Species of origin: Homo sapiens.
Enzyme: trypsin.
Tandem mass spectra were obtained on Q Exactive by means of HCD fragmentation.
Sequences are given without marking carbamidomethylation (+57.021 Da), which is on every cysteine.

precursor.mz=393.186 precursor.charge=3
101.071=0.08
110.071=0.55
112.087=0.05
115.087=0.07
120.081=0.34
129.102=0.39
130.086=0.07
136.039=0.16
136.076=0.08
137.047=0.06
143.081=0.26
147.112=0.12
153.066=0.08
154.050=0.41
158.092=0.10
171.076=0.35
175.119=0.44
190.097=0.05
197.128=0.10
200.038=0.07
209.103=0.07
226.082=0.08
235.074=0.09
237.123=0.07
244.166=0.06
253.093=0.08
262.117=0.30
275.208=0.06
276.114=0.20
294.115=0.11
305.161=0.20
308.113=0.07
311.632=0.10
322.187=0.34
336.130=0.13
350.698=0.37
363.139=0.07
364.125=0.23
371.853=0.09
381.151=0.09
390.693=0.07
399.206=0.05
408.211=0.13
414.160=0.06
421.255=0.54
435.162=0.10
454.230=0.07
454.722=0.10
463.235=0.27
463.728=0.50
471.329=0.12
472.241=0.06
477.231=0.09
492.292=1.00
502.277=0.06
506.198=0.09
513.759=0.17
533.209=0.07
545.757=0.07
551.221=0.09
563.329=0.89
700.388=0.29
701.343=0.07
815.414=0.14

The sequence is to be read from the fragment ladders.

The precursor, m/z 393.186 with charge state 3+, has neutral mass 1176.536 Da.

y ladder, read from the C-terminal end, beginning with water plus a proton (19.018):
y1 175.119: +156.101 = R
y2 322.187: +147.068 = F
y3 421.255: +99.068 = V
y4 492.292: +71.037 = A
y5 563.329: +71.037 = A
y6 700.388: +137.059 = H
y7 815.414: +115.026 = a gap consistent with D
From the last y ion to the whole peptide (MH+): 362.13 = a stretch that the mass alone does not identify

The steps fix [362.13 Da][115.026 Da]HAAVFR, where a mass stands for residues that they leave open.

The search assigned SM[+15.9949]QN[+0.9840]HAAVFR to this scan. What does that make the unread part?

362.13: SM[+15.9949]Q, 362.126 by calculation
115.026: N[+0.9840], 115.027 by calculation
The whole peptide comes to 1176.535 Da, against 1176.536 measured.

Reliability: 0.99
Ions assigned: Q immonium (101.071) | H immonium (110.071) | R-NH3 immonium (112.087) | internal AA-CO (115.087) | F immonium (120.081) | internal AA (143.081) | y1-NH3 (158.092) | b2-CH4SO (171.076) | y1 (175.119) | internal HA (209.103) | b2 (235.074) | internal N[+0.9840]H (253.093) | y2-NH3 (305.161) | b5(2+) (308.113) | y2 (322.187) | y6(2+) (350.698) | p-CH4SO(3+) (371.853) | internal QN[+0.9840]H (381.151) | y7(2+) (408.211) | b4-CH4SO (414.160) | y3 (421.255) | y8-NH3(2+) (463.728) | y8(2+) (472.241) | y4 (492.292) | y9-CH4SO(2+) (513.759) | y9(2+) (545.757) | b5-CH4SO (551.221) | y5 (563.329) | y6 (700.388) | y7 (815.414)